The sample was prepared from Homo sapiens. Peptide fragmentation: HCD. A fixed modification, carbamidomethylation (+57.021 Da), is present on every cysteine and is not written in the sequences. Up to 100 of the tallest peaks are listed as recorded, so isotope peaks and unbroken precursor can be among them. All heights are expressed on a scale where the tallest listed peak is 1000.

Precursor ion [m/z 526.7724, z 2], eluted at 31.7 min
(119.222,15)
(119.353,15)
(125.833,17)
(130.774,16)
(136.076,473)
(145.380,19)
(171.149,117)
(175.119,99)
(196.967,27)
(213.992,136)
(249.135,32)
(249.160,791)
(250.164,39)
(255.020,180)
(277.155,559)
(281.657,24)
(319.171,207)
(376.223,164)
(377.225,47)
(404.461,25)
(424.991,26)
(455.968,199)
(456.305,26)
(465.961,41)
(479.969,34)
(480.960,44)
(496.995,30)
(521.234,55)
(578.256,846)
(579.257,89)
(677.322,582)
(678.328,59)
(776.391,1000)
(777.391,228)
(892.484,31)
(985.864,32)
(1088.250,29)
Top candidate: YIVVGSDSGR
Assignment confidence: secure
Precursor mass error: +0.4 ppm
Matched intensity: 82%
Organism: Homo sapiens
Neutral mass: 1051.530 Da
Fragment matches: 136.076 [imm Y]; 175.119 [y(1)]; 249.160 [a(2)]; 250.164 [a(2) 13C]; 277.155 [b(2)]; 319.171 [y(3)]; 376.223 [b(3)]; 377.225 [b(3) 13C]; 521.234 [y(5)]; 578.256 [y(6)]; 579.257 [y(6) 13C]; 677.322 [y(7)]; 678.328 [y(7) 13C]; 776.391 [y(8)]; 777.391 [y(8) 13C]